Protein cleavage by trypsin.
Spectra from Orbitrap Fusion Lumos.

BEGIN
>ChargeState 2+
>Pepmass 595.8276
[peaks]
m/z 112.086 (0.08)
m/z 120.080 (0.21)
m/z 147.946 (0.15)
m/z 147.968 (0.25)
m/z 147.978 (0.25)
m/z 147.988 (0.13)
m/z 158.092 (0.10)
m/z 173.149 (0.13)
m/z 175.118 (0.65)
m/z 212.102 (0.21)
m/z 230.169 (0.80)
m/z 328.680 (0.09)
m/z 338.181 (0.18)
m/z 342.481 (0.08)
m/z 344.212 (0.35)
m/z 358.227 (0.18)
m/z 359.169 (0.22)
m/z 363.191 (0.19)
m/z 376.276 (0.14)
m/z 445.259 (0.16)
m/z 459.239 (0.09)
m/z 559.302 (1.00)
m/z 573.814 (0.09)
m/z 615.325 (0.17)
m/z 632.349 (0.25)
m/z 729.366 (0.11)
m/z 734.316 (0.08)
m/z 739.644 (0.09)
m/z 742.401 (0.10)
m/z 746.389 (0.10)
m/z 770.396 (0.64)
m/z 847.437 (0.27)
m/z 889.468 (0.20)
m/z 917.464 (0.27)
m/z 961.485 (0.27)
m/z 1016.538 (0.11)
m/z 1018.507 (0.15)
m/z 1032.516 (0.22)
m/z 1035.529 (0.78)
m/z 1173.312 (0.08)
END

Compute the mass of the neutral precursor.
First m/z − 1.00728, then × 2: 1189.641 Da.

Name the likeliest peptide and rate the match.
[TMT6plex]-NTNPNFVR, 99%

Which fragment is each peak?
{"559.302": "b3", "230.169": "cleaved tag", "175.118": "y1", "770.396": "b5", "344.212": "b1", "917.464": "b6", "847.437": "y7", "632.349": "y5", "359.169": "int(PNF)", "212.102": "int(NP)", "120.080": "immonium F", "889.468": "a6", "615.325": "y5-NH3", "445.259": "b2", "1016.538": "b7", "729.366": "y6-NH3", "158.092": "y1-NH3", "742.401": "a5", "746.389": "y6", "112.086": "immonium R-NH3"}

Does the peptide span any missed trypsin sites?
Count: 0.

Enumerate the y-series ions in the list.
y1, y5, y6 and y7.